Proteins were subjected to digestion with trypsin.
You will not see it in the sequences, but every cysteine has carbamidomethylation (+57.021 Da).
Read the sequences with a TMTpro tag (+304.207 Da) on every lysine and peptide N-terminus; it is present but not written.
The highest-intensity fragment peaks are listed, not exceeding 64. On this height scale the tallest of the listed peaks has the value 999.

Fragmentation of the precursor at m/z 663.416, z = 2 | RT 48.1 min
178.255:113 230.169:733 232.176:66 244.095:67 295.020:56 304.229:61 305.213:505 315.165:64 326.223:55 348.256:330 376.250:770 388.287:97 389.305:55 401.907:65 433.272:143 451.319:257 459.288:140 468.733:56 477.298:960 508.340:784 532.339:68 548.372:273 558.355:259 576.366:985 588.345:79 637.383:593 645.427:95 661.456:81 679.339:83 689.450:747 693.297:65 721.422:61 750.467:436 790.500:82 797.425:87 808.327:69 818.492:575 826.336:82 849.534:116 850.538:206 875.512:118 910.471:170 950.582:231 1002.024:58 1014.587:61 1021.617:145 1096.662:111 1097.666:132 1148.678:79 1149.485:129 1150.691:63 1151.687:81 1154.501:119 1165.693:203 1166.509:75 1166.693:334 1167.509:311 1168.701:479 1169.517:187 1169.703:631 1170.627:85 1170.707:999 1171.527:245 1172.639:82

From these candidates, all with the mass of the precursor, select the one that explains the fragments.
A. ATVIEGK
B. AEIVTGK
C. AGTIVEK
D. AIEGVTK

A, sequence ATVIEGK. The counts of b and y ions that match are 12 for A, 6 for B, 5 for C and 4 for D.

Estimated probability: 99%
Peak labels: 305.21 -> whole tag, 348.26 -> a_1, 376.25 -> b_1, 451.32 -> y_1, 459.29 -> b_2-H2O, 477.30 -> b_2, 508.34 -> y_2, 548.37 -> a_3, 558.36 -> b_3-H2O, 576.37 -> b_3, 637.38 -> y_3, 661.46 -> a_4, 689.45 -> b_4, 750.47 -> y_4, 790.50 -> a_5, 818.49 -> b_5, 849.53 -> y_5, 875.51 -> b_6, 950.58 -> y_6